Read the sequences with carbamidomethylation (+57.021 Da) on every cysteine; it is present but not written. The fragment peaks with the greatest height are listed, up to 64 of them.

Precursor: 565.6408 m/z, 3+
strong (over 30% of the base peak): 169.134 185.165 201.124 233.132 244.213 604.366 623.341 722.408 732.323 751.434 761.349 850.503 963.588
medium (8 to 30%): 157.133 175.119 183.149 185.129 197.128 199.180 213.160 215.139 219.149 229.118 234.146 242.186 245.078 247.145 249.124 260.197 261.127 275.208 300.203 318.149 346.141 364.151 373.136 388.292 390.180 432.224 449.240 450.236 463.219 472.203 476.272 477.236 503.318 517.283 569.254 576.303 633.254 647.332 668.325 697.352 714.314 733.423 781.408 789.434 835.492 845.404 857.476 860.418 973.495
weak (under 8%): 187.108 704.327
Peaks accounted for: 751.434 (y6); 850.503 (y7); 233.132 (a2); 604.366 (y5); 732.323 (b7); 963.588 (y8); 633.254 (b6); 364.151 (internal FTD); 668.325 (b7-CH4SO); 275.208 (y2); 373.136 (internal GAED); 781.408 (b8-CH4SO); 388.292 (y3); 463.219 (internal VFTD); 261.127 (b2); 503.318 (y4); 845.404 (b8); 477.236 (internal FTDI); 197.128 (b2-CH4SO); 733.423 (y6-H2O); 569.254 (b6-CH4SO); 346.141 (internal FTD-H2O); 318.149 (b3); 714.314 (b7-H2O); 704.327 (a7)
Suggested sequence: M[+15.9949]IGAEDVLVFTDIKK
Confidence in the match: 99%
Modifications: oxidation on M1; Chemical formula: C76H127N17O24S; Calculated mass: 1693.8961 Da; Intensity explained: 46%; Backbone bonds with an ion: 10 of 14; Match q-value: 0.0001; Measured neutral mass: 1693.901 Da; Residues the ladder does not order: M1-I2, A4-D6

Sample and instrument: The specimen is from Entamoeba histolytica HM-1:IMSS. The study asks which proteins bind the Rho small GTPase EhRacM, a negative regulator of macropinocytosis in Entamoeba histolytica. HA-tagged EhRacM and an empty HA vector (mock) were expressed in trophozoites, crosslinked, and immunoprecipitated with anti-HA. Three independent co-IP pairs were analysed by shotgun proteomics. Sample details: strain: HM-1:IMSS; material: trophozoites; genotype: empty vector (pEhEx-HA mock); treatment: DSP crosslinking; medium: BIS medium; extract: anti-HA co-immunoprecipitation eluate. Proteolysis: trypsin. For these measurements the instrument was Orbitrap Fusion Lumos.